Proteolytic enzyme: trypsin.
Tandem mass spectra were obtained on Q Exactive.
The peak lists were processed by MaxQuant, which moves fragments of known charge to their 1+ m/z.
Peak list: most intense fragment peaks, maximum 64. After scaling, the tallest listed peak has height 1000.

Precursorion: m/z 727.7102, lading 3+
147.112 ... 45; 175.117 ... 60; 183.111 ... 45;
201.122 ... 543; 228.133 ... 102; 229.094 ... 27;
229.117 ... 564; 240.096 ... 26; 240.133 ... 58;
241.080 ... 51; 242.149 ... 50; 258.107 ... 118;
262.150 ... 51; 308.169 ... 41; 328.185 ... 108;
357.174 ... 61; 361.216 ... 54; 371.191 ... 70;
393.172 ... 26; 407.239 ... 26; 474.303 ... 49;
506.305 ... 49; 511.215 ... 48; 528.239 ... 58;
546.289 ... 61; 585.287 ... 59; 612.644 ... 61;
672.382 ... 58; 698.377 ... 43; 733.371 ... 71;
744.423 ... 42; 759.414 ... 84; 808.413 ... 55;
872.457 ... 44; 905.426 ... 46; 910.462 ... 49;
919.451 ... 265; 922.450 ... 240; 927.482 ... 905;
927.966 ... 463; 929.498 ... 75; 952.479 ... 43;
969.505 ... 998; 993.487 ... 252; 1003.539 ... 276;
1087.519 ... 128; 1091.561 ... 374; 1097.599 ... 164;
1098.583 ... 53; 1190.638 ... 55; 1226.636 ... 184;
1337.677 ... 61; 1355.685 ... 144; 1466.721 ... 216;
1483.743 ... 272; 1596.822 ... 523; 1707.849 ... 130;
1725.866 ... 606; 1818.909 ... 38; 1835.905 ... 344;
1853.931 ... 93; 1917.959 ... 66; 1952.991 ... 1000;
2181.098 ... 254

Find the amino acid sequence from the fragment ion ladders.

The neutral mass calculated from the precursor m/z 727.7102 and charge 3+ is 2180.109 Da.

Reading the y ions from the C-terminus, with water plus a proton (19.018) as the start:
y1 175.117: +156.099 = R
y2 262.150: +87.033 = S
y3 361.216: +99.066 = V
y4 474.303: +113.087 = L/I
y? 872.457: +398.154 = a stretch that the mass alone does not identify
y? 969.505: +97.048 = P
y? 1097.599: +128.094 = K
y? 1226.636: +129.037 = E
y? 1355.685: +129.049 = E
y? 1596.822: +241.137 = a gap that may be L/I + Q (this step gives no order)
y? 1725.866: +129.044 = E
y? 1853.931: +128.065 = Q
y? 1952.991: +99.060 = V
Step from the last y ion to MH+: 228.13 = a gap that may be D + L/I, or E + V (this step gives no order)

b ladder from the N-terminus, baseline proton = 1.007:
b2 229.117: +228.110 = a gap that may be D + L/I, or E + V, or M + P (this step gives no order)
b3 328.185: +99.068 = V
b5 585.287: +257.102 = a gap that may be A + W, or E + Q (this step gives no order)
b6 698.377: +113.090 = L/I
b? 1483.743: +785.366 = a stretch that the mass alone does not identify

Between the cleavages of b 698.377 and y 1355.685, by the precursor mass: 128.06 = Q
Between the cleavages of b 1483.743 and y 872.457, by the precursor mass: 174.08 = perhaps S + S
Between the cleavages of b 1483.743 and y 474.303, by the precursor mass: 224.08 = a gap that may be H + S (this step gives no order)

These steps get as far as {228.110}VQELQEEKP{174.08}{224.08}LVSR, leaving the gaps open. Mass does not tell L from I, so L stands for either.

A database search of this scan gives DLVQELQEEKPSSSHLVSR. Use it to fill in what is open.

228.110 Da is DL, whose residues add up to 228.111.
174.08 Da is SS, whose residues add up to 174.064.
224.08 Da is SH, whose residues add up to 224.091.
Peptide mass: 2180.107 Da (calculated).

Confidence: near certain, 99%
Peaks accounted for: y1 175.117, a2 201.122, internal VQ 228.133, b2 229.117, internal QE-H2O 240.096, internal LQ 242.149, internal QE 258.107, y2 262.150, b3 328.185, internal VQE 357.174, y3 361.216, internal QEL 371.191, y4 474.303, b5 585.287, b6 698.377, b13-H2O^2 733.371, b7-H2O 808.413, y8 872.457, y16^2 927.482, y9-NH3 952.479, y9 969.505, y10 1097.599, y11 1226.636, y12-H2O 1337.677, y12 1355.685, b13 1483.743, y14 1596.822, y15 1725.866, y16-H2O 1835.905, y16 1853.931, y17 1952.991, p 2181.098